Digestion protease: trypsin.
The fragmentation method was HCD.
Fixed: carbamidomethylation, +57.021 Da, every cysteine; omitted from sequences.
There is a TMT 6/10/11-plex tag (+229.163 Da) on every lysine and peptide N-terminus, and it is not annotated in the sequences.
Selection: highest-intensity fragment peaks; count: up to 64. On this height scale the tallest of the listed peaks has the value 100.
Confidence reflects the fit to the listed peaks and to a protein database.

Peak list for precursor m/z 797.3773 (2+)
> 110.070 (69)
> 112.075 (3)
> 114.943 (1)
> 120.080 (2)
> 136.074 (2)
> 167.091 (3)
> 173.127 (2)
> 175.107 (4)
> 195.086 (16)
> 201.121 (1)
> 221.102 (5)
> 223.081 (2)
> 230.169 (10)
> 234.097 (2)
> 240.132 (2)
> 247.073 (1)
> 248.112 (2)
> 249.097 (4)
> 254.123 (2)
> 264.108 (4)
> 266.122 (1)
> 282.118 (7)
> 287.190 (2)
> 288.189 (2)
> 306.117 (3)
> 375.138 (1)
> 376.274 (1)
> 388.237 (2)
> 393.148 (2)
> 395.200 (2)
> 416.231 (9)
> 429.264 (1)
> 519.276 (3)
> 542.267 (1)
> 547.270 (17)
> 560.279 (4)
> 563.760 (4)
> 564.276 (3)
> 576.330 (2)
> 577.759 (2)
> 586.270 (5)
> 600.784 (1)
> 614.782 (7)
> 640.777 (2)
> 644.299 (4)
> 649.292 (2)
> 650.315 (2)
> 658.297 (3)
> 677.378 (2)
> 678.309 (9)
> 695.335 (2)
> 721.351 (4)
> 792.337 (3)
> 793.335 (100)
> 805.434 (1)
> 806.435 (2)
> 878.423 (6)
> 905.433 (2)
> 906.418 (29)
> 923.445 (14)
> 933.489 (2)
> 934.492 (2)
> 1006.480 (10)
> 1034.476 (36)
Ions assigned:
560.279	y5
287.190	b1 +G
416.231	b2 +E
547.270	b3 +M
678.309	b4 +M
793.335	b5 +D
906.418	b6 +L
1034.476	b7 +Q
586.270	b8(2+) +H
614.782	b9(2+) +G
658.297	b10(2+) +S
542.267	y5-18
577.759	b8-17(2+)
649.292	b10-18(2+)
388.237	a2
519.276	a3
650.315	a4
878.423	a6
1006.480	a7
167.091	int. HG-28
173.127	int. SL-28
195.086	int. HG
201.121	int. SL
247.073	int. MD
264.108	int. HGS-18
266.122	int. QH
282.118	int. HGS
395.200	int. HGSL
110.070	immonium H
120.080	immonium F
230.169	tag ion
Proposed sequence: GEMMDLQHGSLF (secure, 99%)
PTMs: only the fixed ones | Error: -8.1 ppm | Explained intensity: 81% | Bonds covered: 10 of 11 | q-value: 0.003 | Specificity: one end was not made by the enzyme